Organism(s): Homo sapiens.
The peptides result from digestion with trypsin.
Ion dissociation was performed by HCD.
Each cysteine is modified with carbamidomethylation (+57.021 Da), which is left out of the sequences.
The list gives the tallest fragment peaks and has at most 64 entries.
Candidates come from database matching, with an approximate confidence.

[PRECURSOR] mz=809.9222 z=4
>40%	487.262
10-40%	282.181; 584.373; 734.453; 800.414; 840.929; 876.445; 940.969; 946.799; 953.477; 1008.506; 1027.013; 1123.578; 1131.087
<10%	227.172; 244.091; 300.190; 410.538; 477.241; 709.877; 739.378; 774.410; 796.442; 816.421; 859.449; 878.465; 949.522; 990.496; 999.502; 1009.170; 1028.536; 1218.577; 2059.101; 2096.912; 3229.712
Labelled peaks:
* 487.262 = y4
* 816.421 = y7 +LTD
* 953.477 = y8 +H
* 477.241 = y8++
* 1123.578 = y10 +GL
* 840.929 = y16++
* 876.445 = y17++ +A
* 940.969 = y18++ +E
* 990.496 = y19++ +V
* 1131.087 = y22++ +PAI
* 1008.506 = y29+++
* 300.190 = b3 +VLS
* 709.877 = y13-NH3++
* 282.181 = b3-H2O
Possible identities:
1) VLSVCSSNKPAIVEAGGMQALGLHLTDPSQR selected as M+1 | 0.90
Calculated mass: 3234.6489 Da
Share of listed intensity explained: 61%
Bonds covered: 11 of 30